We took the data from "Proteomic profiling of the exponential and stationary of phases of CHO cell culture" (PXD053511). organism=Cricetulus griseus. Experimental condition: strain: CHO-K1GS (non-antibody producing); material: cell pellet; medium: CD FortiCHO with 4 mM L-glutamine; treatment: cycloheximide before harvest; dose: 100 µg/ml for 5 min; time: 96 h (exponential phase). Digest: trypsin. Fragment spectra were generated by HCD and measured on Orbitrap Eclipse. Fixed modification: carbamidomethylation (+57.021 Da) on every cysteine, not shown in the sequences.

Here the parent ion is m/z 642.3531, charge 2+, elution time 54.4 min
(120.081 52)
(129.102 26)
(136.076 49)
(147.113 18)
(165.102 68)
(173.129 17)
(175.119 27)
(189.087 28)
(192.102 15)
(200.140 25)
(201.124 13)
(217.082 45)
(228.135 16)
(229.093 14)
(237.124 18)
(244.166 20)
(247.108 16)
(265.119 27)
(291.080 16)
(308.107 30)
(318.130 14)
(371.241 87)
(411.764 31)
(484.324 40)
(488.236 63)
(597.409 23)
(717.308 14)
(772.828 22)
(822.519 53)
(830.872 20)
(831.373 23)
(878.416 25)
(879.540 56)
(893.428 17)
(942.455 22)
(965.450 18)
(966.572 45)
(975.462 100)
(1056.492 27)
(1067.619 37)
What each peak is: y1 (175.119); a2 (189.087); b2 (217.082); b3 (318.130); y3 (371.241); y7^2+ (411.764); y4 (484.324); y5 (597.409); y7 (822.519); y8 (879.540); y9 (966.572); y10 (1067.619)
Match: SETSGPQLLPVR
Certainty: firm, 99%
Formula: C55H94N16O19
Calculated mass: 1282.6881 Da
Matched intensity: 38%
Cleavages seen: 8 of 11
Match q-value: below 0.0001
From protein: NAD kinase 2, mitochondrial (Nadk2, A0A9J7FGU6)
Location: 248-259
Taxon: Cricetulus griseus
Neutral mass: 1282.692 Da
Order not shown by the fragments: S1-E2, P6-Q7, P10-V11